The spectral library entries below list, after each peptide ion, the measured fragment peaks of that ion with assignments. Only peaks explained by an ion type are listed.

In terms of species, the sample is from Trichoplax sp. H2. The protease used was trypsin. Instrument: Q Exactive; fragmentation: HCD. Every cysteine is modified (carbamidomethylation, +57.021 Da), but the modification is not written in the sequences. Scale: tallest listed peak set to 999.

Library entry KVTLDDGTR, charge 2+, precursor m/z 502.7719
-----
72.081 : 56 <Imm-V>
84.081 : 999 <Imm-K-NH3>
86.097 : 46 <Imm-L/I>
101.108 : 97 <a1>
175.119 : 77 <y1>
200.176 : 28 <a2>
210.160 : 65 <b2-H2O>
211.143 : 56 <b2-NH3>
228.170 : 119 <b2>
329.218 : 14 <b3>
333.188 : 289 <y3>
448.215 : 139 <y4>
493.765 : 45 <p-H2O^2+>
494.258 : 70 <p-NH3^2+>
563.242 : 99 <y5>
672.357 : 14 <b6>
676.327 : 95 <y6>
777.372 : 543 <y7>
876.443 : 172 <y8>
-----
Chance of being right: 99%

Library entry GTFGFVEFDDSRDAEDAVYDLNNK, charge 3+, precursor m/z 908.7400
-----
201.125 : 72 <internal VE-CO>
205.097 : 174 <internal FG>
228.135 : 80 <internal LN>
229.117 : 116 <internal VE>
261.155 : 388 <y2>
288.133 : 406 <b3-H2O>
345.155 : 299 <b4-H2O>
352.165 : 425 <internal FGF>
358.173 : 126 <y3-NH3>
363.166 : 382 <b4>
375.198 : 469 <y3>
376.187 : 103 <internal FVE>
488.281 : 703 <y4>
492.223 : 580 <b5-H2O>
591.294 : 135 <b6-H2O>
603.312 : 355 <y5>
609.296 : 79 <b6>
766.369 : 495 <y6>
805.374 : 380 <y14^2+>
862.888 : 299 <y15^2+>
865.448 : 137 <y7>
936.481 : 190 <y8>
993.929 : 393 <y17^2+>
1049.944 : 120 <y18-NH3^2+>
1058.458 : 999 <y18^2+>
1107.991 : 476 <y19^2+>
1108.491 : 926 <y19^2+ isotope>
1210.033 : 278 <y21^2+>
-----
Chance of being right: 98%

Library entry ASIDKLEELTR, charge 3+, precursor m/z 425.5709
-----
102.055 : 307 <Imm-E>
131.082 : 937 <a2>
159.076 : 517 <b2>
175.119 : 642 <y1>
244.165 : 138 <a3>
276.166 : 398 <y2>
389.250 : 325 <y3>
444.760 : 513 <y7^2+>
502.276 : 549 <y8^2+>
518.289 : 380 <y4>
602.332 : 126 <y10^2+>
647.332 : 737 <y5>
760.418 : 999 <y6>
888.503 : 174 <y7>
1003.539 : 163 <y8>
-----
Chance of being right: 99%